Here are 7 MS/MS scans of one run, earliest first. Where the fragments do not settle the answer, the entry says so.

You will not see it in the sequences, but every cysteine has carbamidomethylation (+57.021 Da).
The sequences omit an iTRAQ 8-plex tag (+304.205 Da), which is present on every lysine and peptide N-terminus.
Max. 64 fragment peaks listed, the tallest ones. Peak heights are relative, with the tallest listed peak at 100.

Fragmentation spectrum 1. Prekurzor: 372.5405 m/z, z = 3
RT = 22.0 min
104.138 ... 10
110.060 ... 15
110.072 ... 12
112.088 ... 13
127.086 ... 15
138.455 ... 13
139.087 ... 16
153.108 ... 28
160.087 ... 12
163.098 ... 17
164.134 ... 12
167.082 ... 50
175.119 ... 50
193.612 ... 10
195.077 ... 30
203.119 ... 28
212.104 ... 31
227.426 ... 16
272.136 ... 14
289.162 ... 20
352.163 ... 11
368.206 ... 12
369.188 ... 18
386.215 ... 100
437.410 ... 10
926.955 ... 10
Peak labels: none
Putative peptide: unassigned

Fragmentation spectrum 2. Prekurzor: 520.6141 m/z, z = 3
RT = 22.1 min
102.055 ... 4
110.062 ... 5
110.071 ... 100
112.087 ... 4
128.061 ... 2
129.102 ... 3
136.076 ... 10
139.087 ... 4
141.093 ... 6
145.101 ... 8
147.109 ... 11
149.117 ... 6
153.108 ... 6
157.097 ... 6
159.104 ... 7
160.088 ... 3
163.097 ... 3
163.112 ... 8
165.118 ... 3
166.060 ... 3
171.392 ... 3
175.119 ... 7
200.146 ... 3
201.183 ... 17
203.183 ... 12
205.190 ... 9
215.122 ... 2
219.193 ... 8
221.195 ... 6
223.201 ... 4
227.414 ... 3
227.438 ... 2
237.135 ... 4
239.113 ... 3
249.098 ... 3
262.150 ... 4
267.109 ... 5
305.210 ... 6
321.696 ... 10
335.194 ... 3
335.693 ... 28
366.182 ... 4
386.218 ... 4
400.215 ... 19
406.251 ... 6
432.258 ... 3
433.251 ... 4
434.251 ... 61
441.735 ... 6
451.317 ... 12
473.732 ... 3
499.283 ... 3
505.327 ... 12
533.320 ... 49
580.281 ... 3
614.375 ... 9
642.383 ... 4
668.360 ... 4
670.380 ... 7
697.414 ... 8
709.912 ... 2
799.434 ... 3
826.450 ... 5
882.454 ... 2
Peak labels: 110.071 -> Imm-H | 434.251 -> b1 | 533.320 -> b2 | 335.693 -> b3^2 | 400.215 -> b4^2 | 505.327 -> a2 | 451.317 -> y1 | 136.076 -> Imm-Y | 614.375 -> y2 | 697.414 -> y3-CH4SO | 670.380 -> b3 | 305.210 -> whole tag | 267.109 -> internal HE | 102.055 -> Imm-E | 237.135 -> internal VH | 642.383 -> a3 | 473.732 -> b5^2 | 249.098 -> internal HE-H2O | 499.283 -> precursor-CH4SO^3 | 239.113 -> internal HE-CO | 882.454 -> b5-CH4SO
Putative peptide: EVHEM[+15.9949]YK, 70%

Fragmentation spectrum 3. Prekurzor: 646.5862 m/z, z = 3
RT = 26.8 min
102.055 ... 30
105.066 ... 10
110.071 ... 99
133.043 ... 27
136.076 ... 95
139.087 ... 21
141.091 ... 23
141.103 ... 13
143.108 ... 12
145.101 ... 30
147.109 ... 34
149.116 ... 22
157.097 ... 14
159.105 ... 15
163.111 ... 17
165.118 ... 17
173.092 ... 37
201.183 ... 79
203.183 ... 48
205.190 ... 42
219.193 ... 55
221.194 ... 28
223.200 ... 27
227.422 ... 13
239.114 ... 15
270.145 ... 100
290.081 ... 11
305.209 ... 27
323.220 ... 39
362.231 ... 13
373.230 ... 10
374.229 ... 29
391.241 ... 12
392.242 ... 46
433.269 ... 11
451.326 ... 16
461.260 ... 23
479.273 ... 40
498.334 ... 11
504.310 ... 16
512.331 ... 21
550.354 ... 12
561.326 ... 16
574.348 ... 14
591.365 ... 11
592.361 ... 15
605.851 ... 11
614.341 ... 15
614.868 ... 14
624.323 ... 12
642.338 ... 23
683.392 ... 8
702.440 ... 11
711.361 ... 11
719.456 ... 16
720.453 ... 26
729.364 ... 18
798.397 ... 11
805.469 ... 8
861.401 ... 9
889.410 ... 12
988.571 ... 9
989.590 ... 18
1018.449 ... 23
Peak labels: none
Putative peptide: unassigned

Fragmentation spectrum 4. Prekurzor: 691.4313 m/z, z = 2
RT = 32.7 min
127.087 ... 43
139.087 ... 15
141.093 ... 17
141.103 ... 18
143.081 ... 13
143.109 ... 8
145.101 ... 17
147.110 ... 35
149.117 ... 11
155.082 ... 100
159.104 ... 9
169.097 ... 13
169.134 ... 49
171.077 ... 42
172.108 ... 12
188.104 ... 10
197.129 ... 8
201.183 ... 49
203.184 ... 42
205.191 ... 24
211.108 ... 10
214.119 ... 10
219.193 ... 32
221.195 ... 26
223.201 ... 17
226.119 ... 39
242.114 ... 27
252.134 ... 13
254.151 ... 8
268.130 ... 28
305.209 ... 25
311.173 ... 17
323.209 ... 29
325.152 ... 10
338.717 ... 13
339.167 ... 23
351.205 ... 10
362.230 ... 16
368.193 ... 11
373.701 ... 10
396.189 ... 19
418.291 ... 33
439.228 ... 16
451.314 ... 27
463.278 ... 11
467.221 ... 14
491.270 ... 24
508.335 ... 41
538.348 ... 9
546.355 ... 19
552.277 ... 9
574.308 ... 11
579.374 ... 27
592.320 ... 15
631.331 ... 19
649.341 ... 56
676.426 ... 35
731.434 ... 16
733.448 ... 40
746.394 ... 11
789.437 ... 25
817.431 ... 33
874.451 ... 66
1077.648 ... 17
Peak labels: 418.291 -> b1 | 451.314 -> y1 | 305.209 -> whole tag | 546.355 -> b2 | 731.434 -> b4 | 538.348 -> y2
Putative peptide: LQANLSK, 60%

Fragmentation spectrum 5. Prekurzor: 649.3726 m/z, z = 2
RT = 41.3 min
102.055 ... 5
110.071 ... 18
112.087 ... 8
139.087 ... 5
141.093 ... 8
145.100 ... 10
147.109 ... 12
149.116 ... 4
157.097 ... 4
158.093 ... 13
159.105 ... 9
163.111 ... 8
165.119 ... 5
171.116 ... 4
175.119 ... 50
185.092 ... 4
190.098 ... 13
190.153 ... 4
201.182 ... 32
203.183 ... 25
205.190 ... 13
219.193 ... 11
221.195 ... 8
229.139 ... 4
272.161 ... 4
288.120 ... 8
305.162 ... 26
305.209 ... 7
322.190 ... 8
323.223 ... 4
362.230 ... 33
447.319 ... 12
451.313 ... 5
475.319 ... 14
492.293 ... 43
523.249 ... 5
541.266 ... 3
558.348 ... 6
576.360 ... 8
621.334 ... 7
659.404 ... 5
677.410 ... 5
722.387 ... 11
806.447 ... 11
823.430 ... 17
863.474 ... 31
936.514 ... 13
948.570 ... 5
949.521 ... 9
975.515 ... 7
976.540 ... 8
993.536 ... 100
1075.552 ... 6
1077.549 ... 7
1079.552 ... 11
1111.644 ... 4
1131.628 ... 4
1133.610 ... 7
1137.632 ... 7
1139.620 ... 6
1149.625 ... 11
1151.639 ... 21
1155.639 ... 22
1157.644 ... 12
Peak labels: none
Putative peptide: not identified

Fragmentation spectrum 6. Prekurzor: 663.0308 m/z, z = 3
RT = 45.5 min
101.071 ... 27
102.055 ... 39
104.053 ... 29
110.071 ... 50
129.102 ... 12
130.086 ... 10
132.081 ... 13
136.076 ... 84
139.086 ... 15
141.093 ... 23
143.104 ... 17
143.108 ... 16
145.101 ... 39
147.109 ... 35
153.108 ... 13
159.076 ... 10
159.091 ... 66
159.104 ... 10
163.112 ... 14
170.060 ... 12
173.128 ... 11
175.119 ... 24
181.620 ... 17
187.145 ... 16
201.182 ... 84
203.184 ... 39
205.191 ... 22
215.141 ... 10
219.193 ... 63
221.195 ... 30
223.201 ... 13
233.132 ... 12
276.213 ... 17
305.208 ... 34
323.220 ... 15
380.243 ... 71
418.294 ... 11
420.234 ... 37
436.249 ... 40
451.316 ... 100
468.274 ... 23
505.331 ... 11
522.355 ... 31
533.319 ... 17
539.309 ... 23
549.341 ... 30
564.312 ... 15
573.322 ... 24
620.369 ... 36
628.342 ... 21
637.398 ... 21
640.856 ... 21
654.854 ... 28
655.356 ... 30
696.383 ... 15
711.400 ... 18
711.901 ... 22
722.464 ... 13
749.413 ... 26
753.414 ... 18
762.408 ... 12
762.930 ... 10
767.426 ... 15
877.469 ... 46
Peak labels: 451.316 -> y1 | 877.469 -> b5 | 436.249 -> b1 | 102.055 -> Imm-E | 620.369 -> b3 | 305.208 -> whole tag | 522.355 -> y2 | 549.341 -> b2 | 104.053 -> Imm-M | 101.071 -> Imm-Q | 749.413 -> b4 | 722.464 -> y4 | 505.331 -> y2-NH3
Putative peptide: MLAEQMQESLAK, 90%

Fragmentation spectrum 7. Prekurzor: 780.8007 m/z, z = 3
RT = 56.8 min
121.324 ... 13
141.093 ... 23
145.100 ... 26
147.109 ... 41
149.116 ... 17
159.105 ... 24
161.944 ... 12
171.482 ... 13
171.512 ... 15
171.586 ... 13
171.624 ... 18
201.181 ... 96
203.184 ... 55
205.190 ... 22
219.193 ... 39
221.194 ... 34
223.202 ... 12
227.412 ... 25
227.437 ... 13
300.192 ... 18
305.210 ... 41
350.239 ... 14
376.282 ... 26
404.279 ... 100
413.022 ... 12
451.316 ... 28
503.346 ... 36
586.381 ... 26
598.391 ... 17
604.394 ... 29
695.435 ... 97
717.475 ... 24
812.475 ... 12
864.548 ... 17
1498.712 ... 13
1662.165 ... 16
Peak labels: 404.279 -> b1 | 695.435 -> y3 | 305.210 -> whole tag | 503.346 -> b2 | 604.394 -> b3 | 451.316 -> y1 | 376.282 -> a1 | 586.381 -> b3-H2O | 717.475 -> b4 | 864.548 -> b5 | 812.475 -> y8^2
Putative peptide: VVTLFSDFKPFK, 95%

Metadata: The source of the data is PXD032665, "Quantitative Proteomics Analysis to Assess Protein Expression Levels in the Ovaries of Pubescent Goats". Species: Capra hircus. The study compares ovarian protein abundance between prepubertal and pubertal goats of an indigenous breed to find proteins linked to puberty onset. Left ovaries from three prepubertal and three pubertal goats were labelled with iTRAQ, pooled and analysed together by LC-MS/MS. Experimental condition: strain: Anhui white goat; material: ovary; itraq mix: prepubertal and pubertal ovaries. Digestion protease: trypsin. For these measurements the instrument was Q Exactive HF.